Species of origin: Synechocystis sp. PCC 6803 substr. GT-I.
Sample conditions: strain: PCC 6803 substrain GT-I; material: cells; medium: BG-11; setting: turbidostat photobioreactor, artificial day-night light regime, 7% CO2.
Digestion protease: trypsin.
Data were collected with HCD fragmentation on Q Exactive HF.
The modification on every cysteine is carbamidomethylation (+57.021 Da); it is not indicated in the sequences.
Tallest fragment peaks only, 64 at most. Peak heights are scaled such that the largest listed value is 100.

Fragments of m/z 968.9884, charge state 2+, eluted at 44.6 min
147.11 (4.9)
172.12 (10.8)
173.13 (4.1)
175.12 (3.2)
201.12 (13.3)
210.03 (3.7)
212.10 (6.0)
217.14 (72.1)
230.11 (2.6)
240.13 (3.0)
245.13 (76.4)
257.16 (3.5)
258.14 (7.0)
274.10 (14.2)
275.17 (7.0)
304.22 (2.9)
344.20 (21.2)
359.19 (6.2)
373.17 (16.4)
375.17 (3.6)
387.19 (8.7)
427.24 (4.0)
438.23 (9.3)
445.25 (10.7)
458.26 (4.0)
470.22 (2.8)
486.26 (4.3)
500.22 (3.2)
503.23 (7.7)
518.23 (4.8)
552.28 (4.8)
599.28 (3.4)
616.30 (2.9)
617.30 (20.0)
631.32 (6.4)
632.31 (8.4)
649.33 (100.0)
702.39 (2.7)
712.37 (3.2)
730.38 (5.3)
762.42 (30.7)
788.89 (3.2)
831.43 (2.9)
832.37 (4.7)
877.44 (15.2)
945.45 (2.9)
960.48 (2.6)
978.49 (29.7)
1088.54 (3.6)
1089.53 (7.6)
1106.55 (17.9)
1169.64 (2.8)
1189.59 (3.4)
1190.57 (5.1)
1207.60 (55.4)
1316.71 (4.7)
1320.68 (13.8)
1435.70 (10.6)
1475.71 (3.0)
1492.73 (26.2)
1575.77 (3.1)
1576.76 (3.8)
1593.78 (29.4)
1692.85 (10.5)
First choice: MIVTGDITQTDLPNYQK (0.99)
Modifications: none | Formula: C84H137N21O29S | Theoretical neutral mass: 1935.9612 Da | Precursor mass error: +0.6 ppm | Explained intensity: 90% | Backbone bonds with an ion: 15 of 16 | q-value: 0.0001 | Source protein: PhoH-like protein (slr2047, P73090) | Protein's organism: Synechocystis sp. | Residues the ladder does not order: M1-I2
Ion assignments: y5 649.33; b2 245.13; a2 217.14; y10 1207.60; y6 762.42; y8 978.49; y14 1593.78; y13 1492.73; b3 344.20; b6 617.30; y9 1106.55; internal VTGD 373.17; y7 877.44; internal TGD 274.10; y11 1320.68; internal VT 201.12; b4 445.25; y12 1435.70; y15 1692.85; y3 438.23; internal TGDI 387.19; y5-NH3 632.31; internal PNYQ 503.23; y9-NH3 1089.53; y2-NH3 258.14; y2 275.17; internal PN 212.10; b7 730.38; y10-NH3 1190.57; y1 147.11; y4 552.28; internal VT-CO 173.13; b4-H2O 427.24; y14-NH3 1576.76; y9-H2O 1088.54; internal PNY 375.17; y2-H2O 257.16; y10-H2O 1189.59; b6-H2O 599.28; b7-H2O 712.37; y14-H2O 1575.77; y13-NH3 1475.71; b8 831.43; a7 702.39; internal TQ 230.11; p-NH3²⁺ 960.48